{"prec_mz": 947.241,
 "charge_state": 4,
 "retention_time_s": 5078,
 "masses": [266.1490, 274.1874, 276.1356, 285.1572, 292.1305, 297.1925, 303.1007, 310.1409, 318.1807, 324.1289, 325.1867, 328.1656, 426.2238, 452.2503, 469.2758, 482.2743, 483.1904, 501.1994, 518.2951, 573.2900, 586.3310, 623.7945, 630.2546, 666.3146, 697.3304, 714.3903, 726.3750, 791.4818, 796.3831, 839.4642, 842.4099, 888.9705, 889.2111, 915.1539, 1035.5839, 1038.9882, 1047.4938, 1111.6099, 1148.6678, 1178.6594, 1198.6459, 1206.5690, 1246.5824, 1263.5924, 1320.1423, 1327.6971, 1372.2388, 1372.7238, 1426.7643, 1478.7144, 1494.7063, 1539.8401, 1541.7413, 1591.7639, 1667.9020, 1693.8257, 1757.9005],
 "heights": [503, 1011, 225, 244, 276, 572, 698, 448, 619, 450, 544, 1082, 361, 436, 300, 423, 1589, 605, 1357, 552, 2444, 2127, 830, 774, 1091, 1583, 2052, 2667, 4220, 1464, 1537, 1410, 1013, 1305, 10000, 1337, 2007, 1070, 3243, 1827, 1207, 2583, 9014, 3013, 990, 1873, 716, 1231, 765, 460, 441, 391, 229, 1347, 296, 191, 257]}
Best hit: AALQHAHAHSSGYFITQDSAFGNLILPVLPRLDPE - 0.90
Mods: none
Chemical formula: C172H261N47O50
Matched intensity: 42%
Cleavages seen: 10 of 34
Peak assignments: 276.1356 (AFG internal); 285.1572 (GNL internal); 482.2743 (PRLD internal); 518.2951 (y9^2); 666.3146 (b13^2); 726.3750 (y6); 796.3831 (b15^2); 839.4642 (y7); 842.4099 (b24^3); 1035.5839 (y9); 1038.9882 (b20-NH3^2); 1047.4938 (b20^2); 1148.6678 (y10); 1206.5690 (b23^2); 1372.7238 (y25-H2O^2); 1478.7144 (b14); 1591.7639 (b15)

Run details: The biological source of the sample is Mus musculus. The proteins underwent trypsin digestion. The instrument in this experiment was Q Exactive HF-X; ions were fragmented by HCD.